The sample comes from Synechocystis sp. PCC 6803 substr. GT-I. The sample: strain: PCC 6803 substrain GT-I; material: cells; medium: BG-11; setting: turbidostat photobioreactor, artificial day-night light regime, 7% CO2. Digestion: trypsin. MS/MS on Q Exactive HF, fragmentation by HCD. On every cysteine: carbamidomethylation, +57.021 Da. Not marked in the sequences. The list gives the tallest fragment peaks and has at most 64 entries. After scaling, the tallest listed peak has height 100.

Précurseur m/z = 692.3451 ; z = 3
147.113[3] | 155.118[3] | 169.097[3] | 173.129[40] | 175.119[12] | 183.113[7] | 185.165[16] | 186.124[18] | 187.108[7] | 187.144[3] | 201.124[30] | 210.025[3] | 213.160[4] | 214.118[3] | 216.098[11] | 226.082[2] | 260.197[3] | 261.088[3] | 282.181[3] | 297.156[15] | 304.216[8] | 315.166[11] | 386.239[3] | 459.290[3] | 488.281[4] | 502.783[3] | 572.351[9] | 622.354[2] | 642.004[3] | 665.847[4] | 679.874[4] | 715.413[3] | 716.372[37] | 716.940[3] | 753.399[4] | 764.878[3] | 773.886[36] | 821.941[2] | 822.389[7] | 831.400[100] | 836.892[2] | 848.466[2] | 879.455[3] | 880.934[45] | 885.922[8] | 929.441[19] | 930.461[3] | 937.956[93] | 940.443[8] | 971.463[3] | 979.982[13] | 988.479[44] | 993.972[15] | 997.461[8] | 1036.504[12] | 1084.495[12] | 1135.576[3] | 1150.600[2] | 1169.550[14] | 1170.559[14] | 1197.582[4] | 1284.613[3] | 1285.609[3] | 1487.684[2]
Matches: {"VTNVDDTYYRFEGLVQR": "firm, 99%"}
Formula: C92H139N25O30 | Monoisotopic mass: 2074.0120 Da | Mass error: +0.7 ppm | Bond coverage: 11 of 16 | Protein match: Ssl0352 protein (ssl0352, P74795) | Protein positions: 10-26 | Measured neutral mass: 2074.013 Da
Ions assigned: a2 at 173.13, y1 at 175.12, b2-H2O at 183.11, LV-CO internal at 185.17, NV-CO internal at 186.12, b2 at 201.12, LV internal at 213.16, NV internal at 214.12, TN internal at 216.10, b3-H2O at 297.16, b3 at 315.17, y8++ at 502.78, y5 at 572.35, y10++ at 665.85, y11++ at 716.37, y12-H2O++ at 764.88, y12++ at 773.89, y13-H2O++ at 822.39, y13++ at 831.40, y7 at 848.47, y14++ at 880.93, y15-NH3++ at 929.44, y15++ at 937.96, y16++ at 988.48, y9-NH3 at 1150.60
Looks chimeric with: VSLSDEMYAQLK (2+), giving y1 at 147.11, b2 at 187.11, y2 at 260.20, y4 at 459.29, y5 at 622.35, y6 at 753.40, y8 at 997.46, y9 at 1084.50, y10 at 1197.58, y11 at 1284.61